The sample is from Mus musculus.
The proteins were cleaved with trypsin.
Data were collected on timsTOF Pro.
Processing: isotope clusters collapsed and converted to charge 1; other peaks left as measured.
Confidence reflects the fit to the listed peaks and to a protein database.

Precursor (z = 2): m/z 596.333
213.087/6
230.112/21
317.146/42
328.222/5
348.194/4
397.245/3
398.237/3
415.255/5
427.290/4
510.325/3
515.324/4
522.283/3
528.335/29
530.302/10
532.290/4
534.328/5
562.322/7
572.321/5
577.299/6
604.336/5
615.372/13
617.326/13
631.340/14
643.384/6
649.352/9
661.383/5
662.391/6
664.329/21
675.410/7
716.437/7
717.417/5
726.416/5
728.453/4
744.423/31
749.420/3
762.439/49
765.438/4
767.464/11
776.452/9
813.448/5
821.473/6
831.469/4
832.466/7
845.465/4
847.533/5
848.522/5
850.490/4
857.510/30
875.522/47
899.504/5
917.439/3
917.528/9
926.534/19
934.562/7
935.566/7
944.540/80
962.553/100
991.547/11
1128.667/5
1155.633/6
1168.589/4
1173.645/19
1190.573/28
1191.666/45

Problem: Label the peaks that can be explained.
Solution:
y2-NH3: 213.09
y2: 230.11
y3: 317.15
LK[+86.0368] internal: 328.22
SFL internal: 348.19
LK[+86.0368]S-H2O internal: 397.25
LK[+86.0368]S internal: 415.26
VLK[+86.0368] internal: 427.29
b4-H2O: 510.33
b4: 528.34
b9++: 530.30
LK[+86.0368]SF internal: 562.32
y5: 577.30
b5: 615.37
y6: 664.33
b6-H2O: 744.42
b6: 762.44
a7: 847.53
b7-H2O: 857.51
b7: 875.52
a8: 934.56
a8 iso1: 935.57
b8-H2O: 944.54
b8: 962.55
y8: 991.55
prec: 1191.67

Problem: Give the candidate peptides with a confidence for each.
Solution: TVLK[+86.0368]SFLSPN
Reliability: 0.85
Competing matches: -

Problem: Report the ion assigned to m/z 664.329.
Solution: Peak m/z 664.329 -> y6: the last 6 residues (SFLSPN), charge 1+.